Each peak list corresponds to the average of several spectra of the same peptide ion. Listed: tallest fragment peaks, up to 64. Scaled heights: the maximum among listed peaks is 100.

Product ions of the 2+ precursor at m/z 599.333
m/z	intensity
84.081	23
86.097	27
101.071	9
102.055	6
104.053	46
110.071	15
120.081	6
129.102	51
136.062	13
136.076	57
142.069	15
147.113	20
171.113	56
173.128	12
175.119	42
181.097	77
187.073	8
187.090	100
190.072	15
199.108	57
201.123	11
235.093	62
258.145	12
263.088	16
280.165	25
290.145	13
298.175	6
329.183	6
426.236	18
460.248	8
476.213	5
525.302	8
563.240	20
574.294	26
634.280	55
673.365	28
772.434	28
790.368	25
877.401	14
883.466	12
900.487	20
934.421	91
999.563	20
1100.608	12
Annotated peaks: 147.113 is y1 +K | 460.248 is y4 +NAQ | 574.294 is y5 +N | 673.365 is y6 +V | 772.434 is y7 +V | 900.487 is y8 +Q | 999.563 is y9 +V | 1100.608 is y10 +T | 199.108 is b2 +PT | 298.175 is b3 +V | 426.236 is b4 +Q | 525.302 is b5 +V | 129.102 is y1-H2O | 258.145 is y2-NH3 | 329.183 is y3-NH3 | 883.466 is y8-NH3 | 181.097 is b2-H2O | 280.165 is b3-H2O | 171.113 is a2 | 84.081 is Imm-K-NH3 | 101.071 is Imm-Q
Call: PTVQVVNNAQK
Estimated confidence: confident, 99%
Modified residues: none
Chemical formula: C51H88N16O17
Matched intensity: 44%
Backbone bonds with an ion: 8 of 10
Protein: 2',3'-cyclic-nucleotide 2'-phosphodiesterase/3'-nucleotidase (cpdB, P08331)
Order taken from the database: N8-Q10

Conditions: Sampled organism(s): Escherichia coli. Fragmentation: HCD.